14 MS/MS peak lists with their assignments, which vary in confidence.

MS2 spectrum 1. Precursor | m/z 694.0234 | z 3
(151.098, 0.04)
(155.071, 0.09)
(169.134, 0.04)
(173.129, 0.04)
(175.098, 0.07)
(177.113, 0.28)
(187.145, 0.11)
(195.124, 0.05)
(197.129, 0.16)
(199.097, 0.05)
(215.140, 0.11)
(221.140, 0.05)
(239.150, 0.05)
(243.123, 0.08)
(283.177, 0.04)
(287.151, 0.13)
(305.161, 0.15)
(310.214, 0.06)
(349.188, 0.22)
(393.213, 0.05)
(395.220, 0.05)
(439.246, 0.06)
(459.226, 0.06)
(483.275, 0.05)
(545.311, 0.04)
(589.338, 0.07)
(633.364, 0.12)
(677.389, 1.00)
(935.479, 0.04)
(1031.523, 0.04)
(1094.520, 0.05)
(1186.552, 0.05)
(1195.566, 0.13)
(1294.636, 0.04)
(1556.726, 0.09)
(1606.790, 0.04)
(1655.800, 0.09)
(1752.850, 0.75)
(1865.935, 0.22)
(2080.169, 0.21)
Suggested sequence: ITLPVDFVTADK[Carbamidomethyl]FDENAK, unlikely, 20%; or ITLPVDFVTADKFDE[Carbamidomethyl]NAK, unlikely, 5%
Same sequence; the site is what is uncertain.
Matched peaks, taking the likeliest candidate: y15 1752.850, y16 1865.935, b2-H2O 197.129, y10 1195.566, a2 187.145, b2 215.140, y13 1556.726, y14 1655.800, b3-H2O 310.214, int(PVDF) 459.226, y9 1094.520, y11 1294.636

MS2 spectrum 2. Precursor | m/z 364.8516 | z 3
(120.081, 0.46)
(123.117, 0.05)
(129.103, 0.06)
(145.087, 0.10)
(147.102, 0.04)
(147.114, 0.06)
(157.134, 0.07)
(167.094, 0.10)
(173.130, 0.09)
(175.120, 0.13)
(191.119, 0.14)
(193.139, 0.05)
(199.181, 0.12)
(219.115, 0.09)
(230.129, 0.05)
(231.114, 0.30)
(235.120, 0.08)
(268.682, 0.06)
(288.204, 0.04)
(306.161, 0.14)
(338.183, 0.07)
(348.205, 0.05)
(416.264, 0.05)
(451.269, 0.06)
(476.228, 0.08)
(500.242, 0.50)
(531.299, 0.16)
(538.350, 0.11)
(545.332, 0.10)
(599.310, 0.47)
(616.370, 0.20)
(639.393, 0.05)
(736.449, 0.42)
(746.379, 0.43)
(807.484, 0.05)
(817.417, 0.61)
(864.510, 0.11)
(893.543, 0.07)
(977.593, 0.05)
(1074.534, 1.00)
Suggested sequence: QFAFVH[Carbamidomethyl]MR, likely, 75%
Matched peaks: y6 817.417, y3 500.242, y4 599.310, immonium F 120.081, y5 746.379, int(FA-CO) 191.119, y2 306.161, y1 175.120, int(FA) 219.115, b4-H2O 476.228

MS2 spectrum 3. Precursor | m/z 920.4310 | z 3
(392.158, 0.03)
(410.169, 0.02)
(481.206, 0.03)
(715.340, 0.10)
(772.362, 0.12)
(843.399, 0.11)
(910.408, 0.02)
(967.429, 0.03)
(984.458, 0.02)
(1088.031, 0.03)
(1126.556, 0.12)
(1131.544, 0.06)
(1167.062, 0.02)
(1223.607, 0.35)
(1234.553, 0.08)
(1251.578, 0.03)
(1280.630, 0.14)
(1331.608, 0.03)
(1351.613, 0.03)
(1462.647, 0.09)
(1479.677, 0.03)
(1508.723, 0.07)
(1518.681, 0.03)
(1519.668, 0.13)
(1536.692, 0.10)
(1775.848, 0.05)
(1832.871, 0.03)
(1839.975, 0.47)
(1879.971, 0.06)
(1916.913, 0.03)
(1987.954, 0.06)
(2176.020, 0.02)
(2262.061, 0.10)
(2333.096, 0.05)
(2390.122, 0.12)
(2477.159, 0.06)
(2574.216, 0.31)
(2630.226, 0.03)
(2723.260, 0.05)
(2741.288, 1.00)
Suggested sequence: QGPSGASGERGPP[Oxidation]GPMGPP[Oxidation]GLAGPP[Oxidation]GESGR, likely, 65%
Matched peaks: y13 1223.607, y28 2574.216, y14 1280.630, b17-NH3 1519.668, y12 1126.556, y8 772.362, y26 2390.122, y9 843.399, y24 2262.061, y7 715.340, b17 1536.692, b16-NH3 1462.647, b14-NH3 1234.553, y16 1508.723, y27 2477.159, y24++ 1131.544, b22 1987.954, y25 2333.096, y19 1775.848, b11-NH3 967.429, y20 1832.871, b14 1251.578, b16 1479.677, b15-NH3 1331.608, b21 1916.913, b17-H2O 1518.681, b6-NH3 481.206, y23++ 1088.031, b10-NH3 910.408, b11 984.458, y25++ 1167.062, b5-NH3 410.169

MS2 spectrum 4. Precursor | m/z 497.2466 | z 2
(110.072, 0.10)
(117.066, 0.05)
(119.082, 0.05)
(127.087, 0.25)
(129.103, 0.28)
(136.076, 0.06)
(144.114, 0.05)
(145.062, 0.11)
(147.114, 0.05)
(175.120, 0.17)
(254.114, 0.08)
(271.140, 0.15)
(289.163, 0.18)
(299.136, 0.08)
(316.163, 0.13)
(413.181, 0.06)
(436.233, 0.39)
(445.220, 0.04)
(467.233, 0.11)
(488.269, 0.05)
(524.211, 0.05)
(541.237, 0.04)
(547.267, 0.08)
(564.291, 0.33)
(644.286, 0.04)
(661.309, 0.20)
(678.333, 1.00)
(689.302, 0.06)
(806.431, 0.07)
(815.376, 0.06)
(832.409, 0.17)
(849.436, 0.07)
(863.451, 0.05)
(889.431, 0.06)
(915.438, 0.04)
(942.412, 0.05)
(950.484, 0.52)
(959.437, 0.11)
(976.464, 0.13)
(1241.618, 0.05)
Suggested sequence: SGK[Carbamyl]NQFNR, possible, 60%; or [Carbamyl]-SGKNQFNR, unlikely, 30%
Same sequence; the site is what is uncertain.
Source protein: Heterogeneous nuclear ribonucleoprotein U (HNRNPU, Q00839)
Matched peaks, taking the likeliest candidate: y5 678.333, y3 436.233, y4 564.291, y5-NH3 661.309, y2 289.163, y6-NH3 832.409, y1 175.120, b3 316.163, b2 145.062, y4-NH3 547.267, b3-NH3 299.136, y6 849.436, b4-NH3 413.181, y7-NH3 889.431, a2 117.066, y7-NH3++ 445.220, b5-NH3 541.237

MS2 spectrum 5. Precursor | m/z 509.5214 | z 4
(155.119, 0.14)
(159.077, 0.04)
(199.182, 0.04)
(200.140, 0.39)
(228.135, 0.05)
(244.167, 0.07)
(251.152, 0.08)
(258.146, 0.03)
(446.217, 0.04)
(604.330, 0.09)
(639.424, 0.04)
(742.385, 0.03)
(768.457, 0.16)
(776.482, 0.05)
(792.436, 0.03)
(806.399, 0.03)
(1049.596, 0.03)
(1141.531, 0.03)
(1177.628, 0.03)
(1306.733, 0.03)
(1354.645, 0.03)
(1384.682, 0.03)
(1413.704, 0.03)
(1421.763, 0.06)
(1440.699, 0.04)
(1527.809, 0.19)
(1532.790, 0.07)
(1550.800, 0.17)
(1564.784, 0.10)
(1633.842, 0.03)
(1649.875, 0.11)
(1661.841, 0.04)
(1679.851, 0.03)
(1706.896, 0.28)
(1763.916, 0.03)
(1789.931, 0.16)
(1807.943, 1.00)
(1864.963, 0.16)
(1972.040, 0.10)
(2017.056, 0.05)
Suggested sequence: none found

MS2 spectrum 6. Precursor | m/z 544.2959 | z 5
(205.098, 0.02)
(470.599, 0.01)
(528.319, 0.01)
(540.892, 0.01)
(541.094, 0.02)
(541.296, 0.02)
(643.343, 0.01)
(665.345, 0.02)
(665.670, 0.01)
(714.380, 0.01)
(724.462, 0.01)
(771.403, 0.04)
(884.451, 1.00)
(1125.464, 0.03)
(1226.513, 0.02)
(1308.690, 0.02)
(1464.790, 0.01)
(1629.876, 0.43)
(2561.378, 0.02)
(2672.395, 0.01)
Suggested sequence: RLLGQRPGPYDRPIGGR[Dimethyl]GGYYGAGR, unlikely, 30%
Matched peaks: y13 1308.690, precursor-NH3^5 2nd isotope 541.296, precursor-NH3^5 isotope 541.094, y24 2561.378, y19+++ 665.345, b12+++ 470.599, y14 1464.790, precursor-NH3^5 540.892, b6 724.462

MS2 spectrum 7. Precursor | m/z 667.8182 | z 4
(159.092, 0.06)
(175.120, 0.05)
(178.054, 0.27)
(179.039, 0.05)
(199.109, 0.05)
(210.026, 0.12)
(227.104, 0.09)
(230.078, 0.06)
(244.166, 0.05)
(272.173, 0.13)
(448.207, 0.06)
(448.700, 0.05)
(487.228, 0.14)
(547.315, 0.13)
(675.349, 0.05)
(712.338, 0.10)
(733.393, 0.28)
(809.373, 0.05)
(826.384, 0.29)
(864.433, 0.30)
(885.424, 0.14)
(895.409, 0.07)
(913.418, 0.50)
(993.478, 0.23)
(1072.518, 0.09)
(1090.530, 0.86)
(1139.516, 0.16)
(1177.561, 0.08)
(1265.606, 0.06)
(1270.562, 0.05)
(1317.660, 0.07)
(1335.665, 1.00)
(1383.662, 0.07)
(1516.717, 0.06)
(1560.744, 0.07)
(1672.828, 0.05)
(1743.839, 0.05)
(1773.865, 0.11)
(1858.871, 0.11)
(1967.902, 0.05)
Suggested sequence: DDVHAKDNTRPGANSPEMWSEAIK, probable, 90%
Precursor error: +3.4 ppm
Source protein: ATP-dependent RNA helicase DDX1 (DDX1, Q92499)
Matched peaks: y9 1090.530, y7 864.433, y6 733.393, y8 993.478, int(DNTR) 487.228, y5 547.315, y16 1773.865, y9-H2O 1072.518, y10 1177.561, immonium W 159.092, y14 1516.717, b8++ 448.207, y15 1672.828

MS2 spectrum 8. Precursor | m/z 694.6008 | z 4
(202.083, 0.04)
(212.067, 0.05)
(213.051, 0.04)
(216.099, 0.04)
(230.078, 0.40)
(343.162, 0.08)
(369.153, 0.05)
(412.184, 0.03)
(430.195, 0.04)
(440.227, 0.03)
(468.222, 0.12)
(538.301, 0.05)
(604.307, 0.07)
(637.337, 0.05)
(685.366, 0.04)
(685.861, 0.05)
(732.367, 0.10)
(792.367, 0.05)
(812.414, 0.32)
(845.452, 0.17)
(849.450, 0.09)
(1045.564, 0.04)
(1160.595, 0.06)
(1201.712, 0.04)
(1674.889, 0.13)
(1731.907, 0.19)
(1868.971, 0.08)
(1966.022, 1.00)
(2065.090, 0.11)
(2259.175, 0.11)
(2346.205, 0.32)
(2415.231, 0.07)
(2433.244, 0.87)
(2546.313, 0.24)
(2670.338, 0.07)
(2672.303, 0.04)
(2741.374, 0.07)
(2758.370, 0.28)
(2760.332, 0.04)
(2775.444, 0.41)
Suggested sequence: N[Deamidated]NISSGHVPHGPLTRPSEQLDYLSR, possible, 50%; or NN[Deamidated]ISSGHVPHGPLTRPSEQLDYLSR, unlikely, 35%
Same sequence; the site is what is uncertain.
Source protein: Double-stranded RNA-binding protein Staufen homolog 1 (STAU1, O95793)
Matched peaks, taking the likeliest candidate: y17 1966.022, y22 2433.244, b2 230.078, y21 2346.205, y23 2546.313, y15 1731.907, y14 1674.889, y20 2259.175, y18 2065.090, y23+++ 849.450, y16 1868.971, b3 343.162, y10++ 604.307, y22-H2O 2415.231, b8-H2O 792.367, int(SSGH) 369.153, y23++++ 637.337, b2-H2O 212.067, y4 538.301, b4 430.195, b2-NH3 213.051, a2 202.083, b4-H2O 412.184

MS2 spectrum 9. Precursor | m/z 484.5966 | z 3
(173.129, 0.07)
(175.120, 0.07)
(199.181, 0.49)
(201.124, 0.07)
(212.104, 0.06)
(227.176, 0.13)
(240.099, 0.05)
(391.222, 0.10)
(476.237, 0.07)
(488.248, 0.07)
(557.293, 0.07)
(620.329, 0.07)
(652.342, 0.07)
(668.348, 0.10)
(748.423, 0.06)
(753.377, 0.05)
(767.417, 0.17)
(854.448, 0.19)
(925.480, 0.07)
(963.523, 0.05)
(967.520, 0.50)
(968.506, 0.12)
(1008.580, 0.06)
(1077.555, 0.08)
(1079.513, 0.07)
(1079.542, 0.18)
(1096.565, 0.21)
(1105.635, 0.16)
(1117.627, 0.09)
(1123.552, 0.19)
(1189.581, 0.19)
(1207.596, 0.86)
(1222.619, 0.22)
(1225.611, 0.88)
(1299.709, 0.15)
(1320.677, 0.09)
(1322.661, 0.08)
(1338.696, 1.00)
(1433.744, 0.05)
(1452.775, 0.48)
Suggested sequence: LLEQYK[Carbamidomethyl]EESKK, possible, 45%
Matched peaks: y10 1338.696, y9 1225.611, y9-H2O 1207.596, a2 199.181, y8 1096.565, y8-NH3 1079.542, b2 227.176, y7 968.506, y10-H2O 1320.677, y5 620.329

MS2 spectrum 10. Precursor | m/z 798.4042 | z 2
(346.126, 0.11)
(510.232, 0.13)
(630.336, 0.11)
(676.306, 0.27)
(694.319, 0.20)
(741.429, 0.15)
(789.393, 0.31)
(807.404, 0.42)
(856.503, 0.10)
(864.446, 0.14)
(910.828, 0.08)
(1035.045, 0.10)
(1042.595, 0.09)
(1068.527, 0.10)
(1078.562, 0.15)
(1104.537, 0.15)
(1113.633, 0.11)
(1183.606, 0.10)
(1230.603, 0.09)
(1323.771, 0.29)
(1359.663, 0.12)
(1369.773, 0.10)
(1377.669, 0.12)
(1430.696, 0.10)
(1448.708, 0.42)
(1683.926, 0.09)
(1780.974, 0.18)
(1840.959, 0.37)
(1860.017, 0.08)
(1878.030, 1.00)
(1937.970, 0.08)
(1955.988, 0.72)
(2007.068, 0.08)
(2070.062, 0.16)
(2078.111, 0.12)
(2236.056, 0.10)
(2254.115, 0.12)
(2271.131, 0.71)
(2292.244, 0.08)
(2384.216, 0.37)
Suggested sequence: HAVSDPSILDSLDLN, likely, 75%
Matched peaks: b8 807.404, y7 789.393, y6 676.306, b7 694.319, b11-H2O 1104.537, b5 510.232, y11-H2O 1183.606

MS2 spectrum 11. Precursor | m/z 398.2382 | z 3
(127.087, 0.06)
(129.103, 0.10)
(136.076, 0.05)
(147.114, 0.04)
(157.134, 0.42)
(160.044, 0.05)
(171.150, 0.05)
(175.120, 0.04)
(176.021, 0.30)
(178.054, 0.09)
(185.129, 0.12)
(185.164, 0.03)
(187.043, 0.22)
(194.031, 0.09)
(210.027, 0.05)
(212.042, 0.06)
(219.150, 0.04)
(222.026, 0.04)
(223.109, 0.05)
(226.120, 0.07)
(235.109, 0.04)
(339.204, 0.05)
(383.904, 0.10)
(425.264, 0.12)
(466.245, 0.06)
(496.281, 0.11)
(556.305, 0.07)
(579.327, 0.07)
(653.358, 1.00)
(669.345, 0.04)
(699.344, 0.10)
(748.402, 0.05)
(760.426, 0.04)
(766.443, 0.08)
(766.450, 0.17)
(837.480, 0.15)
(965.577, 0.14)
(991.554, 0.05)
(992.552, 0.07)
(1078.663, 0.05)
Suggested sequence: ALK[Carbamyl]ALPMHIR, likely, 65%; or [Carbamyl]-ALKALPMHIR, unlikely, 20%
Same sequence; the site is what is uncertain.
Source protein: Beta-lactoglobulin (LGB, P02754)
Matched peaks, taking the likeliest candidate: y5 653.358, a2 157.134, y7 837.480, b2 185.129, y3 425.264, y8-NH3++ 496.281, y6 766.443, y4 556.305, b3-NH3 339.204, y8-NH3 991.554, y1 175.120

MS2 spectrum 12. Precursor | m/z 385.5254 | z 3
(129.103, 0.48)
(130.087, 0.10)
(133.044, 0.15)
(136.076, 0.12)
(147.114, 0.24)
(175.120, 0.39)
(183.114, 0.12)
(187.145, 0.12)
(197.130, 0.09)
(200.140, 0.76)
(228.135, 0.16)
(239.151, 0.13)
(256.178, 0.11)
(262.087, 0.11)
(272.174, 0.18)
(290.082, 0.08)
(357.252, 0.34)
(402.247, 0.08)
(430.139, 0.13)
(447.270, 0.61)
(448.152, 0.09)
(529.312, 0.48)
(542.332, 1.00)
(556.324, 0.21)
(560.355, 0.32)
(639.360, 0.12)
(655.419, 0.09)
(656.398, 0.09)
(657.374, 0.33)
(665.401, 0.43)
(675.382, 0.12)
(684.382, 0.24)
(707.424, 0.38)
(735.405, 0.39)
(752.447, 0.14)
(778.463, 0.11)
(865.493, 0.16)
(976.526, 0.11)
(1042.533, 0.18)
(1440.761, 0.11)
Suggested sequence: C[Carbamidomethyl]ESAFLSK[Carbamidomethyl]R, likely, 75%
Matched peaks: y3 447.270, y1 175.120, y5 707.424, y4 560.355, y7 865.493, a1 133.044, b4-H2O 430.139, y8-H2O 976.526, a2 262.087, y6 778.463, b4 448.152, b2 290.082

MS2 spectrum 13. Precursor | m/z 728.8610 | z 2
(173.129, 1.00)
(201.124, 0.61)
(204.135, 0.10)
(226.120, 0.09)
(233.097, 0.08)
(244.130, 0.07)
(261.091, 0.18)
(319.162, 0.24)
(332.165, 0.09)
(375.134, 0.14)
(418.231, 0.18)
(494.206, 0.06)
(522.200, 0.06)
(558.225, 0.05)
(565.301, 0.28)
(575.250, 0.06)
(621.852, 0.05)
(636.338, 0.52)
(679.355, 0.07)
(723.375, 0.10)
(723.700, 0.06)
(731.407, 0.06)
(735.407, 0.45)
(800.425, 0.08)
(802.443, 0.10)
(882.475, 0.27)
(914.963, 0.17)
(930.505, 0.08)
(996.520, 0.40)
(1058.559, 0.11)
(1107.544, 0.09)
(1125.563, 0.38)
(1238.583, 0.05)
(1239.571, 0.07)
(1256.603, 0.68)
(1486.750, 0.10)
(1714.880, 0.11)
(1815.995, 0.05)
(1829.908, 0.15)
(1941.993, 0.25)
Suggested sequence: TVMENFVAFVDK[Carbamidomethyl], likely, 70%; or TVMENFVAFVD[Carbamidomethyl]K, unlikely, 5%
Same sequence; the site is what is uncertain.
Matched peaks, taking the likeliest candidate: a2 173.129, y10 1256.603, b2 201.124, y5 636.338, y6 735.407, y8 996.520, y9 1125.563, y4 565.301, y7 882.475, y2 319.162, y3 418.231, int(ME) 261.091, int(MEN) 375.134, y1 204.135, y9-H2O 1107.544, b3 332.165, int(ME-CO) 233.097, y10-NH3 1239.571, int(MENF) 522.200, b5 575.250, b5-NH3 558.225, y10-H2O 1238.583

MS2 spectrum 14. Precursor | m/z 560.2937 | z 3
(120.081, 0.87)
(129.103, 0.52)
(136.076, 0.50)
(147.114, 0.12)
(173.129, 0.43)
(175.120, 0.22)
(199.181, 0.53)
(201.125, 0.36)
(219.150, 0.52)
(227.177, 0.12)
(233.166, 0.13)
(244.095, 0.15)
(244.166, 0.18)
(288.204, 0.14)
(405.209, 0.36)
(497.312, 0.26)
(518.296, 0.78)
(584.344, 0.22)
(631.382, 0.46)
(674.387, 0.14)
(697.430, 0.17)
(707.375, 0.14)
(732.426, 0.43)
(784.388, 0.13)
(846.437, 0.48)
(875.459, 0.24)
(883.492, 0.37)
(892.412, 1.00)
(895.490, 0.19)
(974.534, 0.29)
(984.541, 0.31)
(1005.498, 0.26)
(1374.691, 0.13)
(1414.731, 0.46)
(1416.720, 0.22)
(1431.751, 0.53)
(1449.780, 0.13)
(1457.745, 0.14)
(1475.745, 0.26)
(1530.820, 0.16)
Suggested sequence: KEK[Carbamyl]EPEYTLLTER, likely, 75%; or K[Carbamyl]EKEPEYTLLTER, unlikely, 10%
Same sequence; the site is what is uncertain.
Source protein: Double-stranded RNA-binding protein Staufen homolog 1 (STAU1, O95793)
Matched peaks, taking the likeliest candidate: y4 518.296, immonium Y 136.076, y5 631.382, y6 732.426, y3 405.209, y1 175.120, y7 895.490, b6 784.388

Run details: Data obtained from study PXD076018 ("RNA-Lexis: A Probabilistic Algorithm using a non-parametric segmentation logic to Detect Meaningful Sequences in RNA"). organism=Homo sapiens. Digestion enzyme: trypsin. The instrument was Orbitrap Exploris 480. Peaks come from MaxQuant's processed lists, in which most multiply charged fragments are given as 1+.